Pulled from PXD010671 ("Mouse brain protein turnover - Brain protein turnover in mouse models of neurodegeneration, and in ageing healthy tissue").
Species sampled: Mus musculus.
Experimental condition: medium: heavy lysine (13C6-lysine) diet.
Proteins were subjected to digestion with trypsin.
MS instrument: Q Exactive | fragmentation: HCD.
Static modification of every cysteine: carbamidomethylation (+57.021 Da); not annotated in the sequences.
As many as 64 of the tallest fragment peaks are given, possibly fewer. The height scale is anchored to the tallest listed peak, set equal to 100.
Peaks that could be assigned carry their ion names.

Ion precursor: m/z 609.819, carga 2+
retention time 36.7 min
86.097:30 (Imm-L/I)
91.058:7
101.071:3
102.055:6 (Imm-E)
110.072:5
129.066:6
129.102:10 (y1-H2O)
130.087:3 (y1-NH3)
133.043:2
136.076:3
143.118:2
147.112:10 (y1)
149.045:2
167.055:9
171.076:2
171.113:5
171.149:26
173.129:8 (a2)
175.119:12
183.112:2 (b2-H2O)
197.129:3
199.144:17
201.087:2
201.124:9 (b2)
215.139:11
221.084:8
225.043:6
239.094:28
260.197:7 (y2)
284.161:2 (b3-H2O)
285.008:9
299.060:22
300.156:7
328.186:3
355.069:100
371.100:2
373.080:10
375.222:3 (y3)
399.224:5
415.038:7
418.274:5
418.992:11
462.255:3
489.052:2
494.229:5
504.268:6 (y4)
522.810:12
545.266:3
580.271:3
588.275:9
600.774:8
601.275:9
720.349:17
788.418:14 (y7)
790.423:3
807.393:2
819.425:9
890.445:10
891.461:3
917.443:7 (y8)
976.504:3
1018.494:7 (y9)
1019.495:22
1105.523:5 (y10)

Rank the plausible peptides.
LSTEGNLEDLK
Confidence: very strong, 99%